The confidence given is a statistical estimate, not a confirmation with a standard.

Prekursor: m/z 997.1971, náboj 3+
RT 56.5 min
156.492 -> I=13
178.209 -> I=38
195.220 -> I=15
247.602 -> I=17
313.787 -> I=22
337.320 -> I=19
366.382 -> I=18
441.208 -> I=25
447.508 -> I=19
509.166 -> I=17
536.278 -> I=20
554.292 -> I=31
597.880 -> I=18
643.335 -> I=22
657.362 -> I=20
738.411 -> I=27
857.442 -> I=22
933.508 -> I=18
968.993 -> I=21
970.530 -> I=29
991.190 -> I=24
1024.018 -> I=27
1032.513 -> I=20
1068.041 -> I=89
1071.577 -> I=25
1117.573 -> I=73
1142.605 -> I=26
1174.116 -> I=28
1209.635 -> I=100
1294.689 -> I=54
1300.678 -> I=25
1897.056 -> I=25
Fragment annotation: 441.208 = b6-H2O, 554.292 = b7-H2O, 643.335 = b8, 657.362 = y7, 738.411 = b9-H2O, 857.442 = y9, 970.530 = y10, 991.190 = parent-H2O+++, 1024.018 = y21-NH3++, 1032.513 = y21++, 1068.041 = y22++, 1071.577 = y11, 1117.573 = y23++, 1142.605 = y12, 1174.116 = y24++, 1209.635 = y25++, 1294.689 = y27++, 1300.678 = y14
Potential peptides:
1. SGSGLGLALVAQQAELHGGTATLAESPLGGAR (good)
Mods: none; Calculated mass: 2988.5629 Da; Bonds covered: 12 of 31; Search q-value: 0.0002; Organism: Mycolicibacterium smegmatis

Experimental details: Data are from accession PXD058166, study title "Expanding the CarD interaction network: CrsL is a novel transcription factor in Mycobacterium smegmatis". Sample organism: Mycolicibacterium smegmatis. Anti-FLAG M2 resin immunoprecipitation from lysates, elution with 3x FLAG peptide, tryptic digestion; nanoLC on Acclaim PepMap100 50 cm column coupled to Orbitrap Fusion Lumos, label-free. Experimental condition: material: cells; genotype: wild type (untagged); time: stationary phase (24 h); medium: Middlebrook 7H9 with 0.2% glycerol and 0.05% Tween 80; extract: anti-FLAG immunoprecipitation eluate. The protease here was trypsin. Precursors were fragmented using HCD; instrument: Orbitrap Fusion Lumos.